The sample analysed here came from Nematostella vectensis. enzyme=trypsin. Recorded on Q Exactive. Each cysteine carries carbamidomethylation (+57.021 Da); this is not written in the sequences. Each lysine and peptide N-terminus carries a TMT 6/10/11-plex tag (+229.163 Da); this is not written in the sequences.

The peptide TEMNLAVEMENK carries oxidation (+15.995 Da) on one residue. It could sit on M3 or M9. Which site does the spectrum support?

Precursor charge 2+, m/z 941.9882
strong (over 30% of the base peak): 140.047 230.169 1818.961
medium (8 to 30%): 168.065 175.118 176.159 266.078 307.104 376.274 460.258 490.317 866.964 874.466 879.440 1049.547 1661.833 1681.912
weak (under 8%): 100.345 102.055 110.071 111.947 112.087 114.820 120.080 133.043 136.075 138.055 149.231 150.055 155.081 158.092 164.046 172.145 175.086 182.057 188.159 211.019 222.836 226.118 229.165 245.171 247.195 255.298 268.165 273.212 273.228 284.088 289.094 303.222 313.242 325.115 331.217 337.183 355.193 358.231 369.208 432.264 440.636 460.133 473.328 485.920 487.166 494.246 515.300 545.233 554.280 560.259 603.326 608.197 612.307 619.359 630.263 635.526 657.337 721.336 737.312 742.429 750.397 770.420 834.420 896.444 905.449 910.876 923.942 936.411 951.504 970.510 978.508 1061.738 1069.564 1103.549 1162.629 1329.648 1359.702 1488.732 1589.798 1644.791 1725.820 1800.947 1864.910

There is a fit between y4 at 750.397, y5 at 879.440 and y7 at 1049.547 and M3, and none between y4 at 750.397, y5 at 879.440 and y7 at 1049.547 and M9. With the modification at M3, the peptide reads TEM(ox)NLAVEMENK.

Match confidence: 99%
Fragment annotation: imm. E 102.055; cleaved tag 230.169; a1 303.222; b1 331.217; y1 376.274; a2 432.264; b2 460.258; y2 490.317; y3 619.359; b4-64 657.337; b4 721.336; y4 750.397; b5-64 770.420; b5 834.420; y5 879.440; b6 905.449; y6 978.508; y7 1049.547; b8-64 1069.564; y8 1162.629; b10-64 1329.648; y10-64 1359.702